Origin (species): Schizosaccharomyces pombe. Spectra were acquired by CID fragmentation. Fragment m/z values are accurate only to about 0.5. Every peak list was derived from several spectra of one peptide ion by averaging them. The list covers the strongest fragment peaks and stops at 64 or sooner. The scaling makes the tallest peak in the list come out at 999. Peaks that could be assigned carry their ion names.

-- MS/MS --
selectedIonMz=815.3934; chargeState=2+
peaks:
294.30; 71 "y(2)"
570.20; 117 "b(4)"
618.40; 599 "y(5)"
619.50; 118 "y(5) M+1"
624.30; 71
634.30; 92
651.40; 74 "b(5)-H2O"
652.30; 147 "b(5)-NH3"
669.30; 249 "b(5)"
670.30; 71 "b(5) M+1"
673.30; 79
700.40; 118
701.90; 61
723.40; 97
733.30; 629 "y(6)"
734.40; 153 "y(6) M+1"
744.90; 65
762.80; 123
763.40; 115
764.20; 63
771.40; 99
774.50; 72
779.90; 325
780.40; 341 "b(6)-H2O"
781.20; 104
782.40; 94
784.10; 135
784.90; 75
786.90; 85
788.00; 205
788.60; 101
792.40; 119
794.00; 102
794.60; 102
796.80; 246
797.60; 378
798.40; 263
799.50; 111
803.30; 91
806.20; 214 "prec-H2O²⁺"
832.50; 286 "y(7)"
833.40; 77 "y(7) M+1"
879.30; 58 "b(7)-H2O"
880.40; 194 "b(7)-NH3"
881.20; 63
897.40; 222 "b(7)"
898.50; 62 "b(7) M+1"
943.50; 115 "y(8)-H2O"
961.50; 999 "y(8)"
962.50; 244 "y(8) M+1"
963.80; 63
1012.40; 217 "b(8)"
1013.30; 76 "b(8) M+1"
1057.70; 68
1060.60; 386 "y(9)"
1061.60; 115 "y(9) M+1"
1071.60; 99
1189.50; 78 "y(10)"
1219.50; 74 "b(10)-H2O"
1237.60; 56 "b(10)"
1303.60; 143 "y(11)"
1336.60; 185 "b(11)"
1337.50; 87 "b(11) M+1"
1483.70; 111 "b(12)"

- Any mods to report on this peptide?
  No, there is none to report.

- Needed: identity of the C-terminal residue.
  Lysine (K)

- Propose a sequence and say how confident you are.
  - YYNEVEVDPQVFK (prob. 0.99)

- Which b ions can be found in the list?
  b4, b5, b7, b8, b10, b11 and b12.

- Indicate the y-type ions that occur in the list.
  y2, y5, y6, y7, y8, y9, y10 and y11.

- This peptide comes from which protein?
  DNA topoisomerase 1 (top1, P07799), residues 510 to 522.

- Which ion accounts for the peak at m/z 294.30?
  Peak at m/z 294.30, assigned y(2): the last 2 residues (FK), charge 1+.